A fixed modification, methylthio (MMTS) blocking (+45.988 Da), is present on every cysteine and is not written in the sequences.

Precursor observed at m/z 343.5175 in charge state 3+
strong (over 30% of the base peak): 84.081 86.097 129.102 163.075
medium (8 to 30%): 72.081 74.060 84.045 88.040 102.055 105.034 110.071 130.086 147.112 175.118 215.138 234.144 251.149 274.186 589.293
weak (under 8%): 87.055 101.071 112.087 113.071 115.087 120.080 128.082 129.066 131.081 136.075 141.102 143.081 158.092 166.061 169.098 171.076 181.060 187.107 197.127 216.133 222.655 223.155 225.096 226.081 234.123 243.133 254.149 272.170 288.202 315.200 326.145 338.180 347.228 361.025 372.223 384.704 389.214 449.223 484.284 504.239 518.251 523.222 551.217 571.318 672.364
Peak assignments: y1+ +K (147.112); y1++ (74.060); y2+ +S (234.144); y3+ +I (347.228); y4+ +H (484.284); y5+ +S (571.318); y6+ +T (672.364); b2+ +LE (243.133); y1-H2O+ (129.102); y1-NH3+ (130.086); y2-H2O+ (216.133); y7-H2O++ (384.704); y8-H2O++ (449.223); a2+ (215.138); int TSH (326.145); int SHI (338.180); Imm-E-H2O (84.045); Imm-K-NH3 (84.081); Imm-L/I (86.097); Imm-N (87.055); Imm-E (102.055); Imm-H (110.071)
Interpretation: LENTSHISK - 0.99
Monoisotopic mass: 1027.5298 Da
Error: +0.8 ppm
Matched intensity: 56%
Measured neutral mass: 1027.531 Da
Order not fixed by the main ion series: L1-E2

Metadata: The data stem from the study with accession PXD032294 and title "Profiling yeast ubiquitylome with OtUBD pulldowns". The biological material was derived from Saccharomyces cerevisiae. Proteins were cut into peptides with trypsin. Measurements were performed with Q Exactive as the instrument.